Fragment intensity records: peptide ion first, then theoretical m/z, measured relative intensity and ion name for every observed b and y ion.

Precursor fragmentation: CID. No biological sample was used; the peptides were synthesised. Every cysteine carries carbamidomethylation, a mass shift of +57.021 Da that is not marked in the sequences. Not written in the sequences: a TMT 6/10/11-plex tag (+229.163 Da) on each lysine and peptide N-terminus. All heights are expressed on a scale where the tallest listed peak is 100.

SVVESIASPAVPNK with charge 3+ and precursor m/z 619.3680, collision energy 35
mz:587.3714 rel:100 assignment:y3
mz:427.7685 rel:26 assignment:y6^2
mz:1002.5669 rel:26 assignment:b8
mz:294.1894 rel:13 assignment:y3^2
mz:854.5297 rel:10 assignment:y6
mz:757.4769 rel:9 assignment:y5
mz:376.2757 rel:8 assignment:y1
mz:471.2845 rel:8 assignment:y7^2
mz:915.5349 rel:8 assignment:b7
mz:606.8611 rel:7 assignment:y10^2
mz:844.4977 rel:7 assignment:b6
mz:686.4398 rel:5 assignment:y4
mz:490.3187 rel:4 assignment:y2
mz:1269.7252 rel:4 assignment:b11
mz:343.7236 rel:3 assignment:y4^2
mz:506.8031 rel:3 assignment:y8^2
mz:515.3391 rel:3 assignment:b3
mz:563.3451 rel:3 assignment:y9^2
mz:644.3817 rel:3 assignment:b4
mz:770.4508 rel:3 assignment:y13^2
mz:941.5618 rel:3 assignment:y7
mz:671.3824 rel:2 assignment:y11^2
mz:720.9166 rel:2 assignment:y12^2
mz:731.4137 rel:2 assignment:b5
mz:1170.6567 rel:2 assignment:b10
mz:317.2022 rel:1 assignment:b1

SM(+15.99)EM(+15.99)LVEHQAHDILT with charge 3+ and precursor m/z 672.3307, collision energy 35
mz:891.9213 rel:100 assignment:b13^2
mz:835.3792 rel:56 assignment:b12^2
mz:948.4633 rel:24 assignment:b14^2
mz:777.8657 rel:16 assignment:b11^2
mz:709.3363 rel:8 assignment:b10^2
mz:233.1496 rel:4 assignment:y2
mz:609.7885 rel:4 assignment:b8^2
mz:740.3156 rel:4 assignment:b4
mz:853.3997 rel:4 assignment:b5

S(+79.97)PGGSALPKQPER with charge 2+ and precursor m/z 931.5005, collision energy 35
mz:733.4199 rel:100 assignment:y12^2
mz:983.5836 rel:94 assignment:y6
mz:879.4175 rel:74 assignment:b7
mz:1465.8324 rel:66 assignment:y12
mz:397.1686 rel:44 assignment:b1
mz:766.3334 rel:25 assignment:b6
mz:1096.6676 rel:24 assignment:y7
mz:401.2143 rel:16 assignment:y3
mz:1167.7047 rel:13 assignment:y8
mz:1254.7367 rel:12 assignment:y9
mz:529.2729 rel:11 assignment:y4
mz:551.2428 rel:11 assignment:b3
mz:1687.8821 rel:11 assignment:b12
mz:886.5308 rel:10 assignment:y5
mz:1311.7582 rel:9 assignment:y10
mz:656.3828 rel:8 assignment:y10^2
mz:1461.7867 rel:8 assignment:b10
mz:584.3560 rel:7 assignment:y8^2
mz:731.3970 rel:7 assignment:b10^2
mz:608.2643 rel:6 assignment:b4
mz:844.4446 rel:6 assignment:b12^2
mz:548.8375 rel:4 assignment:y7^2
mz:1333.7281 rel:4 assignment:b9
mz:695.2963 rel:3 assignment:b5
mz:304.1616 rel:2 assignment:y2
mz:494.2213 rel:2 assignment:b2
mz:684.8935 rel:2 assignment:y11^2
mz:627.8720 rel:1 assignment:y9^2
mz:1368.7797 rel:1 assignment:y11

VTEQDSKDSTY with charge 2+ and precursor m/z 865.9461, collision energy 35
mz:681.3693 rel:100 assignment:b8^2
mz:802.4144 rel:64 assignment:b5
mz:929.4777 rel:48 assignment:y6
mz:775.4091 rel:22 assignment:b10^2
mz:724.8853 rel:17 assignment:b9^2
mz:1402.6536 rel:15 assignment:y10
mz:559.3289 rel:11 assignment:b3
mz:329.2386 rel:8 assignment:b1
mz:1044.5046 rel:7 assignment:y7
mz:1172.5632 rel:7 assignment:y8
mz:687.3875 rel:6 assignment:b4
mz:623.8558 rel:5 assignment:b7^2
mz:842.4457 rel:5 assignment:y5
mz:430.2863 rel:4 assignment:b2
mz:586.7853 rel:4 assignment:y8^2
mz:1301.6058 rel:4 assignment:y9
mz:889.4465 rel:3 assignment:b6
mz:701.8304 rel:1 assignment:y10^2

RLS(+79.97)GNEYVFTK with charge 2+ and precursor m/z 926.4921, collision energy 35
mz:376.2757 rel:100 assignment:y1
mz:886.5236 rel:68 assignment:y5
mz:738.8579 rel:39 assignment:b10^2
mz:1186.6306 rel:29 assignment:y8
mz:624.3918 rel:16 assignment:y3
mz:688.3341 rel:13 assignment:b9^2
mz:723.4603 rel:11 assignment:y4
mz:966.4608 rel:8 assignment:b6
mz:477.3234 rel:7 assignment:y2
mz:386.2713 rel:6 assignment:b1
mz:837.4182 rel:6 assignment:b5
mz:1015.5662 rel:6 assignment:y6
mz:1228.5925 rel:6 assignment:b8
mz:1129.6091 rel:5 assignment:y7
mz:499.3554 rel:4 assignment:b2
mz:1375.6609 rel:3 assignment:b9
mz:1353.6289 rel:2 assignment:y9
mz:1476.7086 rel:2 assignment:b10
mz:677.3181 rel:1 assignment:y9^2
mz:1466.7130 rel:1 assignment:y10

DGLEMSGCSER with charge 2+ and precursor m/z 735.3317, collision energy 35
mz:1125.4663 rel:100 assignment:y10
mz:644.3453 rel:51 assignment:b4
mz:1295.5446 rel:47 assignment:b10
mz:345.1971 rel:45 assignment:b1
mz:826.3182 rel:36 assignment:y7
mz:955.3608 rel:29 assignment:y8
mz:534.7261 rel:28 assignment:y9^2
mz:775.3857 rel:23 assignment:b5
mz:515.3027 rel:20 assignment:b3
mz:695.2777 rel:17 assignment:y6
mz:862.4178 rel:14 assignment:b6
mz:402.2186 rel:13 assignment:b2
mz:919.4393 rel:13 assignment:b7
mz:1166.5020 rel:12 assignment:b9
mz:608.2457 rel:10 assignment:y5
mz:1079.4698 rel:9 assignment:b8
mz:1068.4448 rel:6 assignment:y9
mz:391.1936 rel:4 assignment:y3
mz:478.1840 rel:4 assignment:y8^2
mz:304.1616 rel:3 assignment:y2
mz:551.2242 rel:3 assignment:y4
mz:563.2368 rel:2 assignment:y10^2

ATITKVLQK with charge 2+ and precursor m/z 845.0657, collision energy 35
mz:376.2757 rel:100 assignment:y1
mz:716.4868 rel:86 assignment:y4
mz:1313.8557 rel:76 assignment:b8
mz:694.9657 rel:75 assignment:y8^2
mz:617.4184 rel:57 assignment:y3
mz:657.4315 rel:53 assignment:b8^2
mz:487.3260 rel:47 assignment:b5^2
mz:1072.7130 rel:41 assignment:b6
mz:1073.7446 rel:41 assignment:y5
mz:1174.7924 rel:40 assignment:y6
mz:1185.7971 rel:39 assignment:b7
mz:504.3343 rel:37 assignment:y2
mz:587.8998 rel:36 assignment:y6^2
mz:973.6447 rel:35 assignment:b5
mz:616.3867 rel:33 assignment:b4
mz:644.4418 rel:28 assignment:y7^2
mz:1388.9241 rel:26 assignment:y8
mz:515.3391 rel:14 assignment:b3
mz:537.3760 rel:13 assignment:y5^2
mz:301.2073 rel:12 assignment:b1
mz:402.2550 rel:11 assignment:b2
mz:1287.8765 rel:11 assignment:y7
mz:536.8602 rel:10 assignment:b6^2
mz:593.4022 rel:10 assignment:b7^2
mz:358.7470 rel:4 assignment:y4^2

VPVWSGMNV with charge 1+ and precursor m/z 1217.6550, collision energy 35
mz:889.4236 rel:100 assignment:y8
mz:1100.5760 rel:65 assignment:b8
mz:986.5331 rel:40 assignment:b7
mz:525.3598 rel:29 assignment:b3
mz:798.4711 rel:28 assignment:b5
mz:711.4391 rel:26 assignment:b4
mz:855.4926 rel:19 assignment:b6
mz:693.3025 rel:16 assignment:y6
mz:426.2914 rel:3 assignment:b2
mz:507.2231 rel:3 assignment:y5

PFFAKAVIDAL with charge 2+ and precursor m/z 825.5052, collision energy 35
mz:724.4393 rel:100 assignment:b9^2
mz:610.3838 rel:25 assignment:b7^2
mz:759.9579 rel:22 assignment:b10^2
mz:666.9258 rel:15 assignment:b8^2
mz:560.8496 rel:10 assignment:b6^2
mz:525.3311 rel:5 assignment:b5^2
mz:621.3598 rel:3 assignment:b3
mz:1029.6505 rel:3 assignment:y8
mz:474.2914 rel:2 assignment:b2
mz:692.3969 rel:2 assignment:b4
mz:958.6135 rel:2 assignment:y7
mz:1049.6548 rel:2 assignment:b5
mz:1176.7190 rel:2 assignment:y9
mz:1219.7604 rel:1 assignment:b7

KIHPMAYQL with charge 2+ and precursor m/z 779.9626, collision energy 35
mz:714.4153 rel:100 assignment:b8^2
mz:837.5711 rel:77 assignment:b3
mz:568.8544 rel:71 assignment:b6^2
mz:650.3860 rel:61 assignment:b7^2
mz:722.3542 rel:48 assignment:y6
mz:533.3358 rel:41 assignment:b5^2
mz:700.5121 rel:37 assignment:b2
mz:587.4281 rel:18 assignment:b1
mz:467.8156 rel:6 assignment:b4^2
mz:859.4131 rel:6 assignment:y7
mz:1299.7648 rel:6 assignment:b7
mz:972.4971 rel:4 assignment:y8
mz:1136.7014 rel:4 assignment:b6
mz:423.2238 rel:2 assignment:y3
mz:625.3014 rel:2 assignment:y5
mz:1065.6643 rel:2 assignment:b5
mz:494.2609 rel:1 assignment:y4

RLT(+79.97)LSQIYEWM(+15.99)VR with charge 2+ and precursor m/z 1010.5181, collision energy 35
mz:1340.6667 rel:100 assignment:y10
mz:1227.5826 rel:91 assignment:y9
mz:899.4080 rel:45 assignment:y6
mz:607.3021 rel:39 assignment:y4
mz:1413.7340 rel:38 assignment:b9
mz:1140.5507 rel:34 assignment:y8
mz:1121.6282 rel:22 assignment:b7
mz:793.4534 rel:21 assignment:b4
mz:386.2713 rel:19 assignment:b1
mz:499.3554 rel:14 assignment:b2
mz:880.4855 rel:13 assignment:b5
mz:923.4622 rel:13 assignment:b12^2
mz:736.3447 rel:12 assignment:y5
mz:817.8860 rel:10 assignment:y12^2
mz:1284.6914 rel:10 assignment:b8
mz:1634.7648 rel:10 assignment:y12
mz:1845.9171 rel:10 assignment:b12
mz:680.3694 rel:9 assignment:b3
mz:873.9280 rel:9 assignment:b11^2
mz:670.8370 rel:8 assignment:y10^2
mz:800.4103 rel:8 assignment:b10^2
mz:1521.6808 rel:8 assignment:y11
mz:421.2228 rel:6 assignment:y3
mz:1599.8134 rel:6 assignment:b10
mz:506.7497 rel:4 assignment:y7^2
mz:561.3177 rel:4 assignment:b7^2
mz:642.8494 rel:4 assignment:b8^2
mz:707.3707 rel:4 assignment:b9^2
mz:1746.8488 rel:4 assignment:b11
mz:570.7789 rel:3 assignment:y8^2
mz:614.2950 rel:3 assignment:y9^2
mz:450.2076 rel:2 assignment:y6^2

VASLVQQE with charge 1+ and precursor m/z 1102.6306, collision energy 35
mz:699.4603 rel:100 assignment:b5
mz:827.5188 rel:79 assignment:b6
mz:955.5774 rel:70 assignment:b7
mz:600.3918 rel:66 assignment:b4
mz:487.3078 rel:37 assignment:b3
mz:400.2757 rel:16 assignment:b2
mz:329.2386 rel:7 assignment:b1
mz:774.3992 rel:3 assignment:y7

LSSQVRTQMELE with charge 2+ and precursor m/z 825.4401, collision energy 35
mz:695.3715 rel:100 assignment:b10^2
mz:751.9136 rel:76 assignment:b11^2
mz:1307.6260 rel:26 assignment:y11
mz:744.4453 rel:17 assignment:b5
mz:630.8502 rel:11 assignment:b9^2
mz:645.3769 rel:10 assignment:b4
mz:750.3339 rel:10 assignment:y6
mz:343.2543 rel:8 assignment:b1
mz:565.3300 rel:8 assignment:b8^2
mz:906.4349 rel:8 assignment:y7
mz:1005.5034 rel:4 assignment:y8
mz:1133.5619 rel:4 assignment:y9
mz:430.2863 rel:3 assignment:b2
mz:450.7769 rel:3 assignment:b6^2
mz:567.2846 rel:3 assignment:y9^2
mz:900.5464 rel:3 assignment:b6
mz:1129.6527 rel:3 assignment:b8
mz:1220.5940 rel:3 assignment:y10
mz:1260.6931 rel:3 assignment:b9
mz:1389.7357 rel:3 assignment:b10
mz:517.3184 rel:2 assignment:b3
mz:521.2276 rel:2 assignment:y4
mz:610.8006 rel:2 assignment:y10^2
mz:649.2861 rel:2 assignment:y5
mz:501.3007 rel:1 assignment:b7^2
mz:1001.5941 rel:1 assignment:b7